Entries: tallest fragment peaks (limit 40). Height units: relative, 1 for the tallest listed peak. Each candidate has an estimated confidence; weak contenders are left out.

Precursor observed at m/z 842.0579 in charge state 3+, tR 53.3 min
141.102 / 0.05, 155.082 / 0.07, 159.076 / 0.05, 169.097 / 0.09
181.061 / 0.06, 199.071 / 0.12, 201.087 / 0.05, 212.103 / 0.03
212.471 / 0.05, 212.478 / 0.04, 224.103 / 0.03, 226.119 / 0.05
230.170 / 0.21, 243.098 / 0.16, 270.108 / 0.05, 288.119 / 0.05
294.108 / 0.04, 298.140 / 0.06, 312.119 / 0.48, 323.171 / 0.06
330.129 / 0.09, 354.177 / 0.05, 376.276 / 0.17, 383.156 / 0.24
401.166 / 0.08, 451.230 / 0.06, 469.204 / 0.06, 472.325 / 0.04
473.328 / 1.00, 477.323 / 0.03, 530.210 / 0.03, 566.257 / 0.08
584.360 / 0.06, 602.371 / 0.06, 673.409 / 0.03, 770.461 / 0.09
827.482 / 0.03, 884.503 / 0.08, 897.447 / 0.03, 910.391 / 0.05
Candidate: [Acetyl]-AESAESGGPPGAQDSAADGGPAEPK[TMT6plex] 0.99
Modified residues: acetylation on the N-terminus and a TMT 6/10/11-plex tag on K25 | Chemical formula: C101[13C]4H163N28[15N]O43 | Matched intensity: 89% | Cleavages seen: 12 of 24 | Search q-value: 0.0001 | From protein: Ubiquilin-1 (Ubqln1, Q8R317) | Species: Mus musculus | Measured neutral mass: 2523.152 Da | Order taken from the database: A1-E2, S6-G8, P9-D18
Ions assigned: y1 (376.276) | y2 (473.328) | y3 (602.371) | y4 (673.409) | y5 (770.461) | y6 (827.482) | y7 (884.503) | y17(2+) (897.447) | b2 (243.098) | b3 (330.129) | b4 (401.166) | b5 (530.210) | y3-18 (584.360) | b3-18 (312.119) | b4-18 (383.156) | internal PA-28 (141.102) | internal GP (155.082) | internal SA (159.076) | internal PA (169.097) | internal AE (201.087) | internal GGP (212.103) | internal PGA (226.119) | internal ESA-18 (270.108) | internal ESA (288.119) | internal PAE (298.140) | internal PPGA (323.171) | internal PGAQ (354.177) | internal PPGAQ (451.230) | internal PGAQD (469.204) | internal PPGAQD (566.257) | cleaved tag (230.170)

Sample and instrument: The sample originates from Mus musculus. The sample: material: liver. Cleavage enzyme: trypsin. Data were collected on Q Exactive HF.